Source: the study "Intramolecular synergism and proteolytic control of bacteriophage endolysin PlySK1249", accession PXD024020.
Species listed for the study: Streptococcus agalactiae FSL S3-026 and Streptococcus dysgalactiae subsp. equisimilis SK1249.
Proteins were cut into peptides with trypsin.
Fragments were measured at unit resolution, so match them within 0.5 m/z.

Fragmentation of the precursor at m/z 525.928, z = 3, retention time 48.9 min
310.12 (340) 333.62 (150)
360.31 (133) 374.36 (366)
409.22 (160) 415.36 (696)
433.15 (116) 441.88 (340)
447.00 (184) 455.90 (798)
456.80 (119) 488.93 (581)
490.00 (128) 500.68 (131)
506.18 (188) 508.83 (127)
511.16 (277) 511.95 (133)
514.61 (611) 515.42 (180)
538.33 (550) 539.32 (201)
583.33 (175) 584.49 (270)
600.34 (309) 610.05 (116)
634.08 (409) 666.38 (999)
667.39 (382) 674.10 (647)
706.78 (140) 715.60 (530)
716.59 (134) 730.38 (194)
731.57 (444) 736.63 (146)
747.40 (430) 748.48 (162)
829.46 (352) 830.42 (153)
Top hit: NDKIEFYQEVYK
Confidence in the match: high, 99%
PTMs: none | Chemical formula: C73H106N16O23 | Explained intensity: 76% | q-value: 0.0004 | Order not shown by the fragments: I4-E5
Annotated peaks:
310.12 (340)[y2+] 333.62 (150)[?]
360.31 (133)[?] 374.36 (366)[b6++]
409.22 (160)[y3+] 415.36 (696)[y6++]
433.15 (116)[?] 441.88 (340)[?]
447.00 (184)[b7-H2O++] 455.90 (798)[b7++]
456.80 (119)[?] 488.93 (581)[y7++]
490.00 (128)[?] 500.68 (131)[?]
506.18 (188)[?] 508.83 (127)[?]
511.16 (277)[?] 511.95 (133)[?]
514.61 (611)[?] 515.42 (180)[?]
538.33 (550)[y4+] 539.32 (201)[y4+ isotope]
583.33 (175)[b5-NH3+] 584.49 (270)[b9++]
600.34 (309)[b5+] 610.05 (116)[y9++]
634.08 (409)[b10++] 666.38 (999)[y5+]
667.39 (382)[y5+ isotope] 674.10 (647)[y10++]
706.78 (140)[?] 715.60 (530)[b11++]
716.59 (134)[?] 730.38 (194)[b6-NH3+]
731.57 (444)[y11++] 736.63 (146)[?]
747.40 (430)[b6+] 748.48 (162)[b6+ isotope]
829.46 (352)[y6+] 830.42 (153)[y6+ isotope]